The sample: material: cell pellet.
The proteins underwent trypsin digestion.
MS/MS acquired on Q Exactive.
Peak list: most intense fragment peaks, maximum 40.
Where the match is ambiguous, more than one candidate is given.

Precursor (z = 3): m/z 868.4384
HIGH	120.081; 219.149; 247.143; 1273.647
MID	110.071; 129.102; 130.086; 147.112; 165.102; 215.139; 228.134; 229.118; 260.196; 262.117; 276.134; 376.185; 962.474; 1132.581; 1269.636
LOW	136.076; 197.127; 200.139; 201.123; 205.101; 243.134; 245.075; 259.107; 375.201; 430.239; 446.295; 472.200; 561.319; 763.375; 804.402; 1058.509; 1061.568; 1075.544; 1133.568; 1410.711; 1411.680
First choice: FVELFNLDEVQHGIGAASDDSVLK
Est. probability: 90%
Mods: none; Share of listed intensity explained: 77%; Backbone bonds with an ion: 10 of 23; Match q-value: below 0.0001; Observed mass: 2602.293 Da; Residues whose order the peaks leave open: F1-V2, L4-Q11, G13-I14, G15-A17, S18-D19, S21-V22
Peak assignments: 120.08 imm F, 219.15 a2, 247.14 b2, 376.19 b3, 110.07 imm H, 1269.64 y13, 147.11 y1, 260.20 y2, 962.47 y10, 1132.58 y12, 129.10 y1-H2O, 215.14 y4-NH3++, 229.12 int(VE), 130.09 y1-NH3, 228.13 int(NL), 262.12 int(FN), 243.13 int(EL), 446.30 y4, 245.08 int(DE), 561.32 y5, 200.14 int(NL-CO), 472.20 int(NLDE), 763.38 y7, 201.12 int(VE-CO), 804.40 y16-H2O++, 375.20 int(LFN)